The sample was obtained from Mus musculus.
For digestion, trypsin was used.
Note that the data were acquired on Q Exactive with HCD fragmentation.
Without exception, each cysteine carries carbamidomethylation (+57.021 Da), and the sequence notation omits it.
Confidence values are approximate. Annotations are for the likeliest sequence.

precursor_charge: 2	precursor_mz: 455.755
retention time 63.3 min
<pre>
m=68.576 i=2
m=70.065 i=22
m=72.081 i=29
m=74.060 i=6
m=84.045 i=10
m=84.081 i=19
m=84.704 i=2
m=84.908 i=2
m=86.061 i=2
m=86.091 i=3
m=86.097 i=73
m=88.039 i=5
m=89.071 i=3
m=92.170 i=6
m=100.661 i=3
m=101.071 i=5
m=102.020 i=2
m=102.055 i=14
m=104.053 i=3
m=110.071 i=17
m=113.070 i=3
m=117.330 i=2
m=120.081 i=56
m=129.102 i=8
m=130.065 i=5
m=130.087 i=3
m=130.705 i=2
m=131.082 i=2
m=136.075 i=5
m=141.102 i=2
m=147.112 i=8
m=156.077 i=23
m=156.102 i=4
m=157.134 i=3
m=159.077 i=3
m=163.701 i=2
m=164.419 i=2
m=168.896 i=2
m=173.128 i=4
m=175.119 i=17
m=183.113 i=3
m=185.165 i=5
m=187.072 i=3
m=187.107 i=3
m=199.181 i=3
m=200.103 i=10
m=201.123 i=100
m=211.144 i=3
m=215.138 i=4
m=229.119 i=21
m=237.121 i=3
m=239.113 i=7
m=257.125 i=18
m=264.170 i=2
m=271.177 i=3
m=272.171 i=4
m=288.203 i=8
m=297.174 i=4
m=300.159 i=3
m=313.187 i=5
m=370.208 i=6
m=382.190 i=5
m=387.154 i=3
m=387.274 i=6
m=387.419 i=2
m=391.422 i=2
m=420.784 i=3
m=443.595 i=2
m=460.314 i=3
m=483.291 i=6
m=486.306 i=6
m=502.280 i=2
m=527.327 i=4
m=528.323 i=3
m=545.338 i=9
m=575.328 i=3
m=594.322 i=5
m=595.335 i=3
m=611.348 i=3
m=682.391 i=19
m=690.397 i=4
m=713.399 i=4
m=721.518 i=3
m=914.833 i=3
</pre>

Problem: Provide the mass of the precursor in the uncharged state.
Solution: Subtract 1.00728 from the m/z and multiply the result by 2: 909.495 Da.

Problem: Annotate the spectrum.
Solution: 156.077 [y1 +H], 257.125 [y2 +T], 370.208 [y3 +L], 483.291 [y4 +L], 611.348 [y5 +Q], 682.391 [y6 +A], 229.119 [b2 +DI], 300.159 [b3 +A], 239.113 [y2-H2O], 594.322 [y5-NH3], 297.174 [y5-H2O 2+], 88.039 [a1], 201.123 [a2], 200.103 [int AQ], 215.138 [int LT], 313.187 [int IAQ], 74.060 [imm T], 84.045 [imm Q-NH3], 86.097 [imm L/I], 101.071 [imm Q], 110.071 [imm H]

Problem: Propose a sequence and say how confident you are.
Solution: DIAQLLTH
Estimated probability: 99%

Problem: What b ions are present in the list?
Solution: b2 and b3.